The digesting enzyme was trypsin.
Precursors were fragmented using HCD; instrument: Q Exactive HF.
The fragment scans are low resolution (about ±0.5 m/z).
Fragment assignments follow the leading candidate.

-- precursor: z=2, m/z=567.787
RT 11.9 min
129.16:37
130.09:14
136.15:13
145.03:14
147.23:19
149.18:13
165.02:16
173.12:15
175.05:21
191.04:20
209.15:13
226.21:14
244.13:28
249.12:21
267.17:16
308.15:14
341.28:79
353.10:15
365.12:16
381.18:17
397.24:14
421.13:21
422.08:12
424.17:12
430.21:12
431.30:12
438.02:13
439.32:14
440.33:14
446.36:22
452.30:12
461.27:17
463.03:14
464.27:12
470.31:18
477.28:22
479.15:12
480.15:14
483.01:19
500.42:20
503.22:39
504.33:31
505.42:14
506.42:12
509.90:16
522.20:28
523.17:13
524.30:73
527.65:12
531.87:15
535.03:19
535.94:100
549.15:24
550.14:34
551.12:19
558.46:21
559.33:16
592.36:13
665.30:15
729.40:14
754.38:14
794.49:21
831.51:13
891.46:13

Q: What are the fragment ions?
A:
341.28 → y3
129.16 → y1-H2O
244.13 → b3 or y2
446.36 → y7 2+ or b8 2+
794.49 → b7
147.23 → y1
470.31 → y4
381.18 → b4
173.12 → b2
665.30 → b6
226.21 → b3-H2O or y2-H2O
754.38 → y6
891.46 → y7 or b8
452.30 → y4-H2O

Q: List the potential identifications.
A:
1) TAAHFHEPPK: confident, 99%

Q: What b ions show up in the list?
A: b2, b4, b6 and b7.

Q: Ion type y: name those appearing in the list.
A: y1, y3, y4 and y6.

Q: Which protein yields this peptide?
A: Probable RNA-binding protein 19 (RBM19, Q9Y4C8), residues 923 to 932.

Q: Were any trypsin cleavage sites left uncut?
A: Zero missed sites.